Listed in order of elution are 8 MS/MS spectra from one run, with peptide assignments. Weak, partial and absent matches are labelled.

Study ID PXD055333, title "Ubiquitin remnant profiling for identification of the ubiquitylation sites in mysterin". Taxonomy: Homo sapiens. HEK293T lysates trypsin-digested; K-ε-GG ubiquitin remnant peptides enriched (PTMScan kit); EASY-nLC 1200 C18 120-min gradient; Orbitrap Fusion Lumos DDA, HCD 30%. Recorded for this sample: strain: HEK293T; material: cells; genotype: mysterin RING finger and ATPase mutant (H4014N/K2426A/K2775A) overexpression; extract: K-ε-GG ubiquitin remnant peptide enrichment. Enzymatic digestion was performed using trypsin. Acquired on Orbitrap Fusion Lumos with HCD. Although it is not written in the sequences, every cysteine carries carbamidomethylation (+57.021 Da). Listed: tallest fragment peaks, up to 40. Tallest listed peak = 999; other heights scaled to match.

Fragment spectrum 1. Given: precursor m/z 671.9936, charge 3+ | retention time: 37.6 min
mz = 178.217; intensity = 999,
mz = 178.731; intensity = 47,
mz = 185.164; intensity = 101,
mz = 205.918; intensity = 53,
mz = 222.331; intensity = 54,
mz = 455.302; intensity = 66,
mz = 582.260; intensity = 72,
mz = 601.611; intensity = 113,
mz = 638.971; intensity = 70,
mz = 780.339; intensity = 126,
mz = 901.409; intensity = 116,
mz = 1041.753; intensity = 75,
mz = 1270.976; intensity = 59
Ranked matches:
1) VLK(gg)GNTAEGCVHETQEK 60%
Ions assigned:
mz = 178.217; intensity = 999; ion = ?,
mz = 178.731; intensity = 47; ion = ?,
mz = 185.164; intensity = 101; ion = a2,
mz = 205.918; intensity = 53; ion = ?,
mz = 222.331; intensity = 54; ion = ?,
mz = 455.302; intensity = 66; ion = b3,
mz = 582.260; intensity = 72; ion = ?,
mz = 601.611; intensity = 113; ion = ?,
mz = 638.971; intensity = 70; ion = y16(3+),
mz = 780.339; intensity = 126; ion = y14(2+),
mz = 901.409; intensity = 116; ion = y15(2+),
mz = 1041.753; intensity = 75; ion = ?,
mz = 1270.976; intensity = 59; ion = ?

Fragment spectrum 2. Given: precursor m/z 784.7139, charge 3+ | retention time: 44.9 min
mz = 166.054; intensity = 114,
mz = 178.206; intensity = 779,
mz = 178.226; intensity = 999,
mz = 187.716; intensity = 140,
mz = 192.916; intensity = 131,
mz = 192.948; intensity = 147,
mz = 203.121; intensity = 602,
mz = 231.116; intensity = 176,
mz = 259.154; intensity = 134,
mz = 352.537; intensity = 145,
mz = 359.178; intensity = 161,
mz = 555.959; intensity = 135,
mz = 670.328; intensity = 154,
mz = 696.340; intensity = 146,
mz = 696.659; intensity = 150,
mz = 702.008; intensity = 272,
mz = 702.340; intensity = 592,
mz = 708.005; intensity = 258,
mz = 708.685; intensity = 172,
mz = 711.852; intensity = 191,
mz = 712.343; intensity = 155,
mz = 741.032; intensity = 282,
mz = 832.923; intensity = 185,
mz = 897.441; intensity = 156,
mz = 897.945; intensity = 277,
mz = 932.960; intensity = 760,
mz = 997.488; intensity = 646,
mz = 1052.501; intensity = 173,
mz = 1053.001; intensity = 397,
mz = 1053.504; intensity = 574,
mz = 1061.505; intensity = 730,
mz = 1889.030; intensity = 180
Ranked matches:
1) MVQEAEK(gg)YKAEDEVQRER 90%
Ions assigned:
mz = 166.054; intensity = 114; ion = ?,
mz = 178.206; intensity = 779; ion = ?,
mz = 178.226; intensity = 999; ion = ?,
mz = 187.716; intensity = 140; ion = ?,
mz = 192.916; intensity = 131; ion = ?,
mz = 192.948; intensity = 147; ion = ?,
mz = 203.121; intensity = 602; ion = a2,
mz = 231.116; intensity = 176; ion = b2,
mz = 259.154; intensity = 134; ion = ?,
mz = 352.537; intensity = 145; ion = ?,
mz = 359.178; intensity = 161; ion = b3,
mz = 555.959; intensity = 135; ion = ?,
mz = 670.328; intensity = 154; ion = ?,
mz = 696.340; intensity = 146; ion = ?,
mz = 696.659; intensity = 150; ion = ?,
mz = 702.008; intensity = 272; ion = ?,
mz = 702.340; intensity = 592; ion = b11-H2O(2+),
mz = 708.005; intensity = 258; ion = y16(3+),
mz = 708.685; intensity = 172; ion = ?,
mz = 711.852; intensity = 191; ion = y11(2+),
mz = 712.343; intensity = 155; ion = ?,
mz = 741.032; intensity = 282; ion = y17(3+),
mz = 832.923; intensity = 185; ion = y12(2+),
mz = 897.441; intensity = 156; ion = y13(2+),
mz = 897.945; intensity = 277; ion = y13(2+) isotope,
mz = 932.960; intensity = 760; ion = y14(2+),
mz = 997.488; intensity = 646; ion = y15(2+),
mz = 1052.501; intensity = 173; ion = y16-H2O(2+),
mz = 1053.001; intensity = 397; ion = y16-NH3(2+),
mz = 1053.504; intensity = 574; ion = y16-NH3(2+) isotope,
mz = 1061.505; intensity = 730; ion = y16(2+),
mz = 1889.030; intensity = 180; ion = ?

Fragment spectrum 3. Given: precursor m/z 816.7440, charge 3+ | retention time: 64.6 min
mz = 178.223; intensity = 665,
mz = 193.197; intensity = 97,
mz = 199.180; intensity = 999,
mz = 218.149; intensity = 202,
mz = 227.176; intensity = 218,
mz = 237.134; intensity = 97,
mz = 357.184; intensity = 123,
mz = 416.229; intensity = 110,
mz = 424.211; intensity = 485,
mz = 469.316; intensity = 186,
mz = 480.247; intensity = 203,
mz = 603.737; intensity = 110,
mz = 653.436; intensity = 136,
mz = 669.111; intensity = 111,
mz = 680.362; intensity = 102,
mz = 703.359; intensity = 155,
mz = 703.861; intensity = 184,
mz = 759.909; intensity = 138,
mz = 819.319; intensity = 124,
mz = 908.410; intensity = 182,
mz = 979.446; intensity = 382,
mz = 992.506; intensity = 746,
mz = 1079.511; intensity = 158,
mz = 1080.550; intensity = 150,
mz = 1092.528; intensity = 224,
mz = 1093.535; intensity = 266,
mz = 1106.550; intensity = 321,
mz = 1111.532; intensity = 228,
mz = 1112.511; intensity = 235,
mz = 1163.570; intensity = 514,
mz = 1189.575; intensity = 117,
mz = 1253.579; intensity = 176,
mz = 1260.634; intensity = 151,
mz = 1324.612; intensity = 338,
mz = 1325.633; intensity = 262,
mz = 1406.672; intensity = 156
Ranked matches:
1) LIGDAAK(gg)NQVAM(ox)NPTNTVFDAK 90%
Ions assigned:
mz = 178.223; intensity = 665; ion = ?,
mz = 193.197; intensity = 97; ion = ?,
mz = 199.180; intensity = 999; ion = a2,
mz = 218.149; intensity = 202; ion = y2,
mz = 227.176; intensity = 218; ion = b2,
mz = 237.134; intensity = 97; ion = ?,
mz = 357.184; intensity = 123; ion = ?,
mz = 416.229; intensity = 110; ion = ?,
mz = 424.211; intensity = 485; ion = ?,
mz = 469.316; intensity = 186; ion = ?,
mz = 480.247; intensity = 203; ion = y4,
mz = 603.737; intensity = 110; ion = ?,
mz = 653.436; intensity = 136; ion = ?,
mz = 669.111; intensity = 111; ion = ?,
mz = 680.362; intensity = 102; ion = y6,
mz = 703.359; intensity = 155; ion = ?,
mz = 703.861; intensity = 184; ion = ?,
mz = 759.909; intensity = 138; ion = ?,
mz = 819.319; intensity = 124; ion = ?,
mz = 908.410; intensity = 182; ion = ?,
mz = 979.446; intensity = 382; ion = ?,
mz = 992.506; intensity = 746; ion = y9,
mz = 1079.511; intensity = 158; ion = ?,
mz = 1080.550; intensity = 150; ion = ?,
mz = 1092.528; intensity = 224; ion = ?,
mz = 1093.535; intensity = 266; ion = ?,
mz = 1106.550; intensity = 321; ion = y10,
mz = 1111.532; intensity = 228; ion = y20(2+),
mz = 1112.511; intensity = 235; ion = ?,
mz = 1163.570; intensity = 514; ion = ?,
mz = 1189.575; intensity = 117; ion = ?,
mz = 1253.579; intensity = 176; ion = y11,
mz = 1260.634; intensity = 151; ion = ?,
mz = 1324.612; intensity = 338; ion = y12,
mz = 1325.633; intensity = 262; ion = ?,
mz = 1406.672; intensity = 156; ion = y13-NH3

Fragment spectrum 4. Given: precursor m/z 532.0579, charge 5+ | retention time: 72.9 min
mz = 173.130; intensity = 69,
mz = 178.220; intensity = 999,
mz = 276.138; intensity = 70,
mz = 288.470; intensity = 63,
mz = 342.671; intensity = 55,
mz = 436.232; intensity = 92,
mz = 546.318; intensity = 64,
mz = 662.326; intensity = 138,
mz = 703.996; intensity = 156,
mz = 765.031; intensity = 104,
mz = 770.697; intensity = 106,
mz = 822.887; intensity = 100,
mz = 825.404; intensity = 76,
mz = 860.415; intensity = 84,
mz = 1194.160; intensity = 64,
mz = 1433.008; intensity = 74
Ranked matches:
1) GAFASLSELHCDK(gg)LHVDPENFR 60%
Ions assigned:
mz = 173.130; intensity = 69; ion = ?,
mz = 178.220; intensity = 999; ion = ?,
mz = 276.138; intensity = 70; ion = b3,
mz = 288.470; intensity = 63; ion = ?,
mz = 342.671; intensity = 55; ion = ?,
mz = 436.232; intensity = 92; ion = y3,
mz = 546.318; intensity = 64; ion = ?,
mz = 662.326; intensity = 138; ion = y5,
mz = 703.996; intensity = 156; ion = y16(3+),
mz = 765.031; intensity = 104; ion = ?,
mz = 770.697; intensity = 106; ion = y18(3+),
mz = 822.887; intensity = 100; ion = ?,
mz = 825.404; intensity = 76; ion = ?,
mz = 860.415; intensity = 84; ion = ?,
mz = 1194.160; intensity = 64; ion = ?,
mz = 1433.008; intensity = 74; ion = ?

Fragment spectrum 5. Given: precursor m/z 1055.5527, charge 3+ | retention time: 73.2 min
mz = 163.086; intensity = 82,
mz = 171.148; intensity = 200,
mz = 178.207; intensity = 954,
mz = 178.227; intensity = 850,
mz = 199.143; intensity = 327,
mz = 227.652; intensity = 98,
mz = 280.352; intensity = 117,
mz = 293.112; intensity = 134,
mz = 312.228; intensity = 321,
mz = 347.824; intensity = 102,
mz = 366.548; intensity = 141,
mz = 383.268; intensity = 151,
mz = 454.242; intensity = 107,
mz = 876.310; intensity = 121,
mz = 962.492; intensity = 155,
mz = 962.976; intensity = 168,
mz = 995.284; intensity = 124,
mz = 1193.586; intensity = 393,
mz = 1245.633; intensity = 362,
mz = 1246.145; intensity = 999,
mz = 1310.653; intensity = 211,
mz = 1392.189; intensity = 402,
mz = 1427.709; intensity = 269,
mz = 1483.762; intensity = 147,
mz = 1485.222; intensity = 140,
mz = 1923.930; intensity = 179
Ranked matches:
1) VVLAYEPVWAIGTGK(gg)TATPQQAQEVHEK 60%
Ions assigned:
mz = 163.086; intensity = 82; ion = ?,
mz = 171.148; intensity = 200; ion = a2,
mz = 178.207; intensity = 954; ion = ?,
mz = 178.227; intensity = 850; ion = ?,
mz = 199.143; intensity = 327; ion = b2,
mz = 227.652; intensity = 98; ion = ?,
mz = 280.352; intensity = 117; ion = ?,
mz = 293.112; intensity = 134; ion = ?,
mz = 312.228; intensity = 321; ion = b3,
mz = 347.824; intensity = 102; ion = ?,
mz = 366.548; intensity = 141; ion = ?,
mz = 383.268; intensity = 151; ion = b4,
mz = 454.242; intensity = 107; ion = int. PVWA,
mz = 876.310; intensity = 121; ion = ?,
mz = 962.492; intensity = 155; ion = y17(2+),
mz = 962.976; intensity = 168; ion = ?,
mz = 995.284; intensity = 124; ion = ?,
mz = 1193.586; intensity = 393; ion = y10,
mz = 1245.633; intensity = 362; ion = y22(2+),
mz = 1246.145; intensity = 999; ion = y22(2+) isotope,
mz = 1310.653; intensity = 211; ion = ?,
mz = 1392.189; intensity = 402; ion = ?,
mz = 1427.709; intensity = 269; ion = ?,
mz = 1483.762; intensity = 147; ion = y26(2+),
mz = 1485.222; intensity = 140; ion = ?,
mz = 1923.930; intensity = 179; ion = y17

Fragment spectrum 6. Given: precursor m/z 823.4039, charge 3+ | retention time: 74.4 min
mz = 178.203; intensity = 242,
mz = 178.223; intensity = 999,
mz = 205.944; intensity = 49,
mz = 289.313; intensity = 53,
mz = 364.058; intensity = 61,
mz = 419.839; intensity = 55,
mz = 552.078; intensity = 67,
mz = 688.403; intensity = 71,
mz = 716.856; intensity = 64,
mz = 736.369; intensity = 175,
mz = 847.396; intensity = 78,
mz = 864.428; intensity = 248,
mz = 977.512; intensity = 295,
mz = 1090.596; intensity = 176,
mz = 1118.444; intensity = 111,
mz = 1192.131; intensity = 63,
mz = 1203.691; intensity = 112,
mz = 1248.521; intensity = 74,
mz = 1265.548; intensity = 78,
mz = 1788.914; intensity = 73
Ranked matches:
1) AATGNTSEGEEAFLLIQSEK(gg)MK 90%
Ions assigned:
mz = 178.203; intensity = 242; ion = ?,
mz = 178.223; intensity = 999; ion = ?,
mz = 205.944; intensity = 49; ion = ?,
mz = 289.313; intensity = 53; ion = ?,
mz = 364.058; intensity = 61; ion = ?,
mz = 419.839; intensity = 55; ion = ?,
mz = 552.078; intensity = 67; ion = ?,
mz = 688.403; intensity = 71; ion = ?,
mz = 716.856; intensity = 64; ion = ?,
mz = 736.369; intensity = 175; ion = y5,
mz = 847.396; intensity = 78; ion = y6-NH3,
mz = 864.428; intensity = 248; ion = y6,
mz = 977.512; intensity = 295; ion = y7,
mz = 1090.596; intensity = 176; ion = y8,
mz = 1118.444; intensity = 111; ion = ?,
mz = 1192.131; intensity = 63; ion = ?,
mz = 1203.691; intensity = 112; ion = y9,
mz = 1248.521; intensity = 74; ion = ?,
mz = 1265.548; intensity = 78; ion = ?,
mz = 1788.914; intensity = 73; ion = ?

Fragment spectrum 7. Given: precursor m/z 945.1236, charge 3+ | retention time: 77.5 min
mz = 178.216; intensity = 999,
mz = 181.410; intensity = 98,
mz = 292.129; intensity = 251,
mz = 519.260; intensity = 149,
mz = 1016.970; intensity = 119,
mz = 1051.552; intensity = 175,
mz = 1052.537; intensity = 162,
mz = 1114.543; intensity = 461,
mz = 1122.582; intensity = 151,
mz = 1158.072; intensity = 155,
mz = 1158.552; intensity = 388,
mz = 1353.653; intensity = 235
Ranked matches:
1) YQNLSPVGSGAYGSVCAAFDTK(gg)TGLR 60%
Ions assigned:
mz = 178.216; intensity = 999; ion = ?,
mz = 181.410; intensity = 98; ion = ?,
mz = 292.129; intensity = 251; ion = b2,
mz = 519.260; intensity = 149; ion = b4,
mz = 1016.970; intensity = 119; ion = ?,
mz = 1051.552; intensity = 175; ion = y8,
mz = 1052.537; intensity = 162; ion = ?,
mz = 1114.543; intensity = 461; ion = y21(2+),
mz = 1122.582; intensity = 151; ion = y9,
mz = 1158.072; intensity = 155; ion = y22(2+),
mz = 1158.552; intensity = 388; ion = ?,
mz = 1353.653; intensity = 235; ion = y11

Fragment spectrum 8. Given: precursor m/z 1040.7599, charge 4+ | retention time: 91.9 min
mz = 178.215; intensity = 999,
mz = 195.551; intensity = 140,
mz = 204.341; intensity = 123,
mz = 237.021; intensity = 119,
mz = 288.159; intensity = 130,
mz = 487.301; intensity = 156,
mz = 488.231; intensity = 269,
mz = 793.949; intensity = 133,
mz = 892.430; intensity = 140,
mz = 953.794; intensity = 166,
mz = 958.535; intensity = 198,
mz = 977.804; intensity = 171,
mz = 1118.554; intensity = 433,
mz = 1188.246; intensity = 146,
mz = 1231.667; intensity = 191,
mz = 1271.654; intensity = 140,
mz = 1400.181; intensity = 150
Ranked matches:
1) NMK(gg)LADDVDLEQVANETHGHVGADLAALCSEAALQAIR 60%
Ions assigned:
mz = 178.215; intensity = 999; ion = ?,
mz = 195.551; intensity = 140; ion = ?,
mz = 204.341; intensity = 123; ion = ?,
mz = 237.021; intensity = 119; ion = ?,
mz = 288.159; intensity = 130; ion = ?,
mz = 487.301; intensity = 156; ion = y4,
mz = 488.231; intensity = 269; ion = b3,
mz = 793.949; intensity = 133; ion = ?,
mz = 892.430; intensity = 140; ion = ?,
mz = 953.794; intensity = 166; ion = ?,
mz = 958.535; intensity = 198; ion = y9,
mz = 977.804; intensity = 171; ion = y28(3+),
mz = 1118.554; intensity = 433; ion = y10,
mz = 1188.246; intensity = 146; ion = ?,
mz = 1231.667; intensity = 191; ion = y11,
mz = 1271.654; intensity = 140; ion = ?,
mz = 1400.181; intensity = 150; ion = ?